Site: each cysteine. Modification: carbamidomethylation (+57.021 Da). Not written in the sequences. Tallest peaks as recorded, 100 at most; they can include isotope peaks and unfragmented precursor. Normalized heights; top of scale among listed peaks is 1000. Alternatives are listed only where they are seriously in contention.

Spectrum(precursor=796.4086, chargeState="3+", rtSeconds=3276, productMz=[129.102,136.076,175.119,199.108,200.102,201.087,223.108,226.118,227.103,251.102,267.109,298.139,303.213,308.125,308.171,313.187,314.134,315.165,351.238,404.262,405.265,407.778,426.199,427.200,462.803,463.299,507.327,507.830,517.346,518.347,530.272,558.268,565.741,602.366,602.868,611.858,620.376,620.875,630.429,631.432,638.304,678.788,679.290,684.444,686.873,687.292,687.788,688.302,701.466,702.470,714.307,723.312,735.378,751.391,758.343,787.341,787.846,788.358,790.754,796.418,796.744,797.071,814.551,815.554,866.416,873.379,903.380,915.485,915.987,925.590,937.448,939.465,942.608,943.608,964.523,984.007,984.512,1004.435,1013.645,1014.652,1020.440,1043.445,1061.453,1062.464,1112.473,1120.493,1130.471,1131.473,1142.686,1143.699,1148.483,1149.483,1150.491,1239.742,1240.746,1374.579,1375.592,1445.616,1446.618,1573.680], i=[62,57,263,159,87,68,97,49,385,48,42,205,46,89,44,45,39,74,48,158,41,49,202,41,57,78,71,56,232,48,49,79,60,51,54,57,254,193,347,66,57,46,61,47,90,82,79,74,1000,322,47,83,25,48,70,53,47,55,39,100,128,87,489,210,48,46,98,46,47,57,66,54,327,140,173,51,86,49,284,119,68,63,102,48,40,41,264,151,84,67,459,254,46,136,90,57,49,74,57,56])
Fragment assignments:
175.119 y1 +R
303.213 y2 +K
404.262 y3 +T
517.346 y4 +L
630.429 y5 +L
701.466 y6 +A
351.238 y6^2+
814.551 y7 +I
407.778 y7^2+
942.608 y8 +Q
1013.645 y9 +A
507.327 y9^2+
1142.686 y10 +E
1239.742 y11 +P
620.376 y11^2+
915.485 y17^2+
984.007 y18^2+ +H
251.102 b2 +SY
308.125 b3 +G
558.268 b5 +LH
788.358 b7 +ET
903.380 b8 +D
1004.435 b9 +T
1061.453 b10 +G
1148.483 b11 +S
1374.579 b13 +PE
1445.616 b14 +A
723.312 b14^2+
1573.680 b15 +Q
787.341 b15^2+
684.444 y6-NH3
925.590 y8-NH3
462.803 y8-H2O^2+
463.299 y8-NH3^2+
611.858 y11-NH3^2+
1043.445 b10-H2O
1130.471 b11-H2O
565.741 b11-H2O^2+
678.788 b13-H2O^2+
714.307 b14-H2O^2+
223.108 a2
530.272 a5
1120.493 a11
796.418 precursor^3+
199.108 internal-PE-CO
200.102 internal-AQ
201.087 internal-EA
227.103 internal-PE
267.109 internal-HE
298.139 internal-PEA
308.171 internal-GLH
313.187 internal-AQI
314.134 internal-SPE
426.199 internal-PEAQ
136.076 imm(Y)
405.265 y3 iso1
427.200 internal-PEAQ iso1
507.830 y9^2+ iso1
518.347 y4 iso1
620.875 y11^2+ iso1
631.432 y5 iso1
679.290 b13-H2O^2+ iso1
702.470 y6 iso1
787.846 b15^2+ iso1
796.744 precursor^3+ iso1
797.071 precursor^3+ iso2
815.554 y7 iso1
915.987 y17^2+ iso1
943.608 y8 iso1
984.512 y18^2+ iso1
1014.652 y9 iso1
1062.464 b10 iso1
1131.473 b11-H2O iso1
1143.699 y10 iso1
1149.483 b11 iso1
1150.491 b11 iso2
1240.746 y11 iso1
1375.592 b13 iso1
1446.618 b14 iso1
Peptide: SYGLHETDTGSPEAQIALLTKR (confident, 99%)
PTMs: none; Precursor error: -3.7 ppm; Matched intensity: 88%; Bond coverage: 19 of 21; Protein's organism: Mycobacterium tuberculosis

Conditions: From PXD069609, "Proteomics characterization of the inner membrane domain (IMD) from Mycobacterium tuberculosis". The material is from Mycobacterium tuberculosis TBR27. Experimental condition: material: inner membrane domain fraction; medium: Middlebrook 7H9 with OADC. The peptides come from proteins digested with trypsin. For these measurements the instrument was Q Exactive.